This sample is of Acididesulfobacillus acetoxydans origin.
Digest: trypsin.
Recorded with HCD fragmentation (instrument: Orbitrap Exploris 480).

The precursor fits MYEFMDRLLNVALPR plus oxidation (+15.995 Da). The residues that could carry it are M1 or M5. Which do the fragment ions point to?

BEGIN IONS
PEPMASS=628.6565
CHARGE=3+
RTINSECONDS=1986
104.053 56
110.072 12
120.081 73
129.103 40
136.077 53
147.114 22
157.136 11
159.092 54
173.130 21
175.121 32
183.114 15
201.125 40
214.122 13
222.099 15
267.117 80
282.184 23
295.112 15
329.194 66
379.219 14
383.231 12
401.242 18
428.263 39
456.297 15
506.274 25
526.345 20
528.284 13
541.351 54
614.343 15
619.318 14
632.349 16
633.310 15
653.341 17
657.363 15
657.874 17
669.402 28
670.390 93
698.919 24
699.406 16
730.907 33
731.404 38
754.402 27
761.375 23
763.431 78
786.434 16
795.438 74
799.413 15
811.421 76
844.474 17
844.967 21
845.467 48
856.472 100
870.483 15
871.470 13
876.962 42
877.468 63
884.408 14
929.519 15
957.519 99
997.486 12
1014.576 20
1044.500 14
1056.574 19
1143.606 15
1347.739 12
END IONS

M5, not M1, is consistent with y12 2+ at 730.907, y13 2+ at 795.438 and y14 2+ at 876.962. With the modification at M5, the peptide reads MYEFM[Oxidation]DRLLNVALPR.

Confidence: very strong, 99%
Marked peaks:
- 104.053: imm(M)
- 120.081: imm(F)
- 136.077: imm(Y)
- 175.121: y1
- 267.117: a2
- 282.184: internal-ALP
- 295.112: b2
- 383.231: y7-NH3 2+
- 456.297: y4
- 526.345: y9 2+
- 657.363: y11 2+
- 669.402: y6
- 730.907: y12 2+
- 731.404: y12 2+ isotope
- 763.431: y13-CH4SO 2+
- 786.434: y13-H2O 2+
- 795.438: y13 2+
- 844.967: y14-CH4SO 2+
- 876.962: y14 2+
- 877.468: y14 2+ isotope
Probable co-eluting peptide: LSVTWELVPGR, charge 2, m/z 628.86; its peaks: b2 201.125, y3 329.194, b4 401.242, y4 428.263, y5 541.351, y6 670.390, y7 856.472, y8 957.519